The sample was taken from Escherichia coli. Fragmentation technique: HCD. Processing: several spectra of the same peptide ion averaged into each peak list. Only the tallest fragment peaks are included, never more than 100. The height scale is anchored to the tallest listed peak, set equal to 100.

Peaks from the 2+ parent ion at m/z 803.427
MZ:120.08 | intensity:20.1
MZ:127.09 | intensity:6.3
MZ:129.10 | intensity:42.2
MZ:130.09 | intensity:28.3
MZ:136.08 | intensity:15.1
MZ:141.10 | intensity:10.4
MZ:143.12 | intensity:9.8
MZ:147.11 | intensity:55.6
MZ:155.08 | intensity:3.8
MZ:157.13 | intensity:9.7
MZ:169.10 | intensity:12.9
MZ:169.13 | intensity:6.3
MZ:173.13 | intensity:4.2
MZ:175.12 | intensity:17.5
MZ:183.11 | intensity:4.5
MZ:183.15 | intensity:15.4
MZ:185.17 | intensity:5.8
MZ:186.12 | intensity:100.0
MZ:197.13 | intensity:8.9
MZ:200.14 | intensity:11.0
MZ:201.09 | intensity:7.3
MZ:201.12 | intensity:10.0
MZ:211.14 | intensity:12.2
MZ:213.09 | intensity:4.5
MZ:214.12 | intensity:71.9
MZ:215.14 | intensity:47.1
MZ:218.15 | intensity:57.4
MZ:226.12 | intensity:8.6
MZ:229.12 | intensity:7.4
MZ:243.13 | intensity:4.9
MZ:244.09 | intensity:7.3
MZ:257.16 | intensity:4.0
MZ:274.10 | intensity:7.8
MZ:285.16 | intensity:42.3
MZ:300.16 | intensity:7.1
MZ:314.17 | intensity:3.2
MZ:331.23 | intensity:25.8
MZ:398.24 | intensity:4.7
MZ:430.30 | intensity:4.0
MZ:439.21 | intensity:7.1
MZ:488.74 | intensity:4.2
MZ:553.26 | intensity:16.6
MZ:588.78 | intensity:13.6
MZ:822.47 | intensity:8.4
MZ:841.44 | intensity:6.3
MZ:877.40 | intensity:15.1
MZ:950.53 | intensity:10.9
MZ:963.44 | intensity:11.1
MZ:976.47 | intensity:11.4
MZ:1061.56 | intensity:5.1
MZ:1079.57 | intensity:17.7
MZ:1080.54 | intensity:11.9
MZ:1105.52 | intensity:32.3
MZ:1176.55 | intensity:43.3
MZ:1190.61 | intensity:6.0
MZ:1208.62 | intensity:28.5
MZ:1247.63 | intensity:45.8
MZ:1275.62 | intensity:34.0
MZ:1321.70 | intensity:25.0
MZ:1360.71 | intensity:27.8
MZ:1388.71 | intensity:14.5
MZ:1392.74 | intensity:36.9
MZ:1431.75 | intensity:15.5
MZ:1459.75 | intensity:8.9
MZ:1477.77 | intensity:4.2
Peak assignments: 147.11 is y1; 218.15 is y2; 331.23 is y3; 430.30 is y4; 822.47 is y8; 950.53 is y9; 1079.57 is y10; 1208.62 is y11; 1321.70 is y12; 1392.74 is y13; 214.12 is b2; 285.16 is b3; 398.24 is b4; 1105.52 is b10; 1176.55 is b11; 1275.62 is b12; 1388.71 is b13; 1459.75 is b14; 129.10 is y1-18; 130.09 is y1-17; 200.14 is y2-18; 201.12 is y2-17; 1061.56 is y10-18; 1190.61 is y11-18; 186.12 is a2; 257.16 is a3; 1247.63 is a12; 1360.71 is a13; 1431.75 is a14; 215.14 is int. LE-28; 243.13 is int. LE; 314.17 is int. ALE
Suggested sequence: NVALEEQAVEAVLAK with a sodium ion in place of a proton (+21.982 Da); the site is not settled, probability 0.99
Taxon: Escherichia coli